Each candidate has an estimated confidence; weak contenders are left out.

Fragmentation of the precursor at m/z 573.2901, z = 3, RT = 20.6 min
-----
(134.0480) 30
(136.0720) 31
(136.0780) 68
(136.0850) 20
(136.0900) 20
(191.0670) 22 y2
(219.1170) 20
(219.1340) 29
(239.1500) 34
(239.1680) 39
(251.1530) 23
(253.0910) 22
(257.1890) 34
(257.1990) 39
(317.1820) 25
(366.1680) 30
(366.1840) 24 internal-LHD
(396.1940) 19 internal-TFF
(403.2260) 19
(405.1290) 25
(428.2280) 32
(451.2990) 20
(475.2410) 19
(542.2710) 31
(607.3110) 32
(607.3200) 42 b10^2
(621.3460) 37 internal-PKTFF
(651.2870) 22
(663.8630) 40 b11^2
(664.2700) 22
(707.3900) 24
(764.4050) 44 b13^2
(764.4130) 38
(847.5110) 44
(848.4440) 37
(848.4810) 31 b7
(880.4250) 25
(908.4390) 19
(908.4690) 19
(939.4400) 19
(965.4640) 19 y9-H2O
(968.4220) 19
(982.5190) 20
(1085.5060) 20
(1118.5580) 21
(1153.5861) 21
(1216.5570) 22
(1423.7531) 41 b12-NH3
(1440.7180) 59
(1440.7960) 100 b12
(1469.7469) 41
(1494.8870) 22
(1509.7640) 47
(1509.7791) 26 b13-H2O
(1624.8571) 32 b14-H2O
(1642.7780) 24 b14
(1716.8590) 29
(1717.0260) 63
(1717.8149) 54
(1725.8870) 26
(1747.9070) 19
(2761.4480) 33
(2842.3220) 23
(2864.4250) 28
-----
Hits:
#1 NPKTFFILHDINSDG (confidence 90%)
Modified residues: none
Chemical formula: C78H116N20O24
Matched intensity: 25%
Backbone bonds with an ion: 6 of 14
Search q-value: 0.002
Source protein: Nucleobindin-1 (NUCB1, Q02818)
Location: 244-258
Organism: Homo sapiens
Measured neutral mass: 1716.848 Da
Residues the ladder does not order: N1-I7, L8-D10

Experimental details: The biological material was derived from Homo sapiens. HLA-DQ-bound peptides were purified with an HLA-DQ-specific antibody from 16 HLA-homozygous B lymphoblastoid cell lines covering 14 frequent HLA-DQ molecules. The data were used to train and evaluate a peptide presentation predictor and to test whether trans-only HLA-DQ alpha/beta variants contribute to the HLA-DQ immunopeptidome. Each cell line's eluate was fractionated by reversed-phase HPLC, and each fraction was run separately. Sample conditions: run type: fraction series; strain: IHW09004; material: HLA-homozygous B lymphoblastoid cells; medium: RPMI with 15% fetal bovine serum and sodium pyruvate; extract: HLA-DQ-bound peptides (SPVL3 antibody affinity eluate); fraction: RP-HPLC fraction 23. Digestion: none; peptides measured without protease treatment. Which instrument? TripleTOF 5600.